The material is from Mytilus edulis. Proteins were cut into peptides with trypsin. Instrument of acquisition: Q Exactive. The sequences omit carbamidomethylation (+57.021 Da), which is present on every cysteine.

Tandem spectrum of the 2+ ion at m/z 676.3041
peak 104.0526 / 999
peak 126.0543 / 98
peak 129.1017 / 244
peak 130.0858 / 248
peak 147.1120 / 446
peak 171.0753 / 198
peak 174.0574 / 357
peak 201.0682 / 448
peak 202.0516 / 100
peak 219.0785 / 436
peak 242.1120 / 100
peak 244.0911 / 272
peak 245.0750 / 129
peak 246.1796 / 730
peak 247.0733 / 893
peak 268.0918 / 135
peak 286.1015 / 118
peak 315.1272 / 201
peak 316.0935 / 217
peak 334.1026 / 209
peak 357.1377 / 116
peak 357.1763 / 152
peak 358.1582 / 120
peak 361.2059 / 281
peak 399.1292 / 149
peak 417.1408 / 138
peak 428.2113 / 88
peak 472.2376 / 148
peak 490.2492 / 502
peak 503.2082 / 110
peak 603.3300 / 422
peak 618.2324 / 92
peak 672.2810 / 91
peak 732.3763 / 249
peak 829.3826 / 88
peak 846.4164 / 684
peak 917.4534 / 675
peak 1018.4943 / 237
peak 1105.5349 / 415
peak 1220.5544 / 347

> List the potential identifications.
MDSTANEIEDVK
Probability correct: 0.99

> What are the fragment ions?
mz,ion
147.11,y1 +K
246.18,y2 +V
361.21,y3 +D
490.25,y4 +E
603.33,y5 +I
732.38,y6 +E
846.42,y7 +N
917.45,y8 +A
1018.49,y9 +T
1105.53,y10 +S
1220.55,y11 +D
247.07,b2 +MD
334.10,b3 +S
129.10,y1-H2O
130.09,y1-NH3
472.24,y4-H2O
829.38,y7-NH3
316.09,b3-H2O
417.14,b4-H2O
219.08,a2
244.09,int(NE)
245.08,int(ED)
315.13,int(ANE)
357.18,int(NEI)
358.16,int(IED)
428.21,int(ANEI)
104.05,imm M

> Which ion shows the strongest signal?
The peak at m/z 104.0526 comes from imm M, that is, the immonium ion of methionine.

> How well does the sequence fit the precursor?
Taking 676.3059 as the calculated m/z, the error equals -2.7 ppm.